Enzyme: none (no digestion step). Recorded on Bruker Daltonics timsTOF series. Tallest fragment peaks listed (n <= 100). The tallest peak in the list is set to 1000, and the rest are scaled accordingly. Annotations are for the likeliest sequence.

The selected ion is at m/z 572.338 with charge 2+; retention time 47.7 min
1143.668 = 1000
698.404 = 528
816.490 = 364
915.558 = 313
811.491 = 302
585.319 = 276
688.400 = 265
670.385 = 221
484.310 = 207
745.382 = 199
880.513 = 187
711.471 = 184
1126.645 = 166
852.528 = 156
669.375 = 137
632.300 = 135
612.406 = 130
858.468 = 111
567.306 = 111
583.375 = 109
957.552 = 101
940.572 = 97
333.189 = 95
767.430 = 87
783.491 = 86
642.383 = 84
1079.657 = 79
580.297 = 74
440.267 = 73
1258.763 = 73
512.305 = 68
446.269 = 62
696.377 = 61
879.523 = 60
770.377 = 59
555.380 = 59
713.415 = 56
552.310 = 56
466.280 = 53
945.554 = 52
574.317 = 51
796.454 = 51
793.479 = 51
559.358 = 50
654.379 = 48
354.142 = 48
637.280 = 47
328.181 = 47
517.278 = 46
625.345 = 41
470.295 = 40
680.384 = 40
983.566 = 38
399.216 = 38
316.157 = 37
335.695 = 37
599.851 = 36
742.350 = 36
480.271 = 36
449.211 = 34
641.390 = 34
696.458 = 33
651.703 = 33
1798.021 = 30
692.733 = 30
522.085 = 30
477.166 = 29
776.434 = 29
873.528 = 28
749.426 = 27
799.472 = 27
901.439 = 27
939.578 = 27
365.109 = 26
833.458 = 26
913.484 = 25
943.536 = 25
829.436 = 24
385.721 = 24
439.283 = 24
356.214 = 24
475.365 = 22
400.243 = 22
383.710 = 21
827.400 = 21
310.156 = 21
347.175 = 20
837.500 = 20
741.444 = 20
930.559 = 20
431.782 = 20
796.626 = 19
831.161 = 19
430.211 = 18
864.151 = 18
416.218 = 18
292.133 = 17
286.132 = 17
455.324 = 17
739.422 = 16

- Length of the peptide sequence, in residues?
  It contains 9 residues.

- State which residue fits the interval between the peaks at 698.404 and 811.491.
  The gap amounts to 113.087; the matching residue is leucine or isoleucine (L/I) at residue mass 113.084.

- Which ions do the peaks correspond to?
  y2: 333.189
y3: 446.269
y4: 559.358
y5: 688.400
y6: 816.490
y7: 915.558
b3: 328.181
b5: 585.319
b6: 698.404
b7: 811.491
b8: 939.578
b8^2: 470.295
y2-17: 316.157
y5-18: 670.385
y5-18^2: 335.695
y6-17: 799.472
y6-17^2: 400.243
b5-18: 567.306
b6-18: 680.384
b7-18: 793.479
a7: 783.491
p: 1143.668
int ELI: 356.214
int KELI: 484.310

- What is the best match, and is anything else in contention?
  DIVKELIKW
Estimated confidence: 99%
Competing matches: none close
Apparently also in the isolation window: GEVLIDTHLF/2 at m/z 572.30, with b3 286.132, b4 399.216, b5 512.305, y4 517.278, y5 632.300, y6 745.382, y7 858.468